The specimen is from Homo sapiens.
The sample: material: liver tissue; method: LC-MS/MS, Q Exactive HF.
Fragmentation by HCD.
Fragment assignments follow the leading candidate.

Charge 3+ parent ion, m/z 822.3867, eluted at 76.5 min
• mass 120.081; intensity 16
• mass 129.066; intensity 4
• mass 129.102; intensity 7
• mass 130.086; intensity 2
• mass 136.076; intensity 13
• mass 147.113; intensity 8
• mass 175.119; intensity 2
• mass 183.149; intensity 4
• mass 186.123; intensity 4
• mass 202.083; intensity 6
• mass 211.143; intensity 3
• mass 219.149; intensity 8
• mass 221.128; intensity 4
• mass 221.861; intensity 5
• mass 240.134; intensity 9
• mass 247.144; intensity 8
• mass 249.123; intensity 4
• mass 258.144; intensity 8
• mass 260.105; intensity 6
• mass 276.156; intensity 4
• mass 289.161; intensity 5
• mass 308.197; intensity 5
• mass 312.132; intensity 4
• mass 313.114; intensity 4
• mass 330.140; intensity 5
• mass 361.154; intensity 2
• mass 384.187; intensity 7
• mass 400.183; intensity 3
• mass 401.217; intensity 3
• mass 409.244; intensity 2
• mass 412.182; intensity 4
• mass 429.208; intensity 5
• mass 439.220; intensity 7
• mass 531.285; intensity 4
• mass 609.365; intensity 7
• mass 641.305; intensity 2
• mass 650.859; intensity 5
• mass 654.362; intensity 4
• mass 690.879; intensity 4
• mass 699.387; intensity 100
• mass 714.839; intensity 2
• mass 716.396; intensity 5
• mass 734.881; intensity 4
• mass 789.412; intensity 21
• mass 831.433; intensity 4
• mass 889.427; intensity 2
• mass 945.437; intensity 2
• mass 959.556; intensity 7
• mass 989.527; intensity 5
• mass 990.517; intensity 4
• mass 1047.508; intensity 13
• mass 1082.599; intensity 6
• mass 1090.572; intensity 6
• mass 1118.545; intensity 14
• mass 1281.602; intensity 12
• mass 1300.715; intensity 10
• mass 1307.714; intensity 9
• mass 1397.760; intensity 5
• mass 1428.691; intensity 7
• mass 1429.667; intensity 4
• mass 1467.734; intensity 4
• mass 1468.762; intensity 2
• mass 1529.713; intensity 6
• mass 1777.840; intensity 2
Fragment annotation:
716.396  y6
831.433  y7 +D
1047.508  y9 +SE
1118.545  y10 +A
1281.602  y11 +Y
641.305  y11++
1428.691  y12 +F
714.839  y12++
1529.713  y13 +T
1777.840  y15 +TF
889.427  y15++
129.066  b2 +AG
330.140  b4 +SN
429.208  b5 +V
699.387  y6-NH3
312.132  b4-H2O
313.114  b4-NH3
412.182  b5-NH3
401.217  a5
202.083  int(SN)
221.128  int(TF-CO)
249.123  int(TF)
260.105  int(MQ)
361.154  int(MQT)
120.081  imm F
136.076  imm Y
Putative IDs:
* AGSNVMQTFTFYASEDKLENRG, probability 99%
Modified residues: none | Elemental formula: C106H161N29O37S | Calculated monoisotopic mass: 2464.1329 Da | Mass error: +2.2 ppm | Protein: Betaine--homocysteine S-methyltransferase 1 (BHMT, Q93088) | Protein positions: 66-87 | Order not fixed by the main ion series: A1-G2, S3-N4, M6-Q7, T8-F9, S14-E15, K17-G22
Further peaks fit a co-eluting peptide: VFPPLTSLPGPVYEK/2 at m/z 822.46, with y1 147.113, b2 247.144, y2 276.156, y3 439.220, y7 789.412, y9 989.527, y10 1090.572, y12 1300.715, y13 1397.760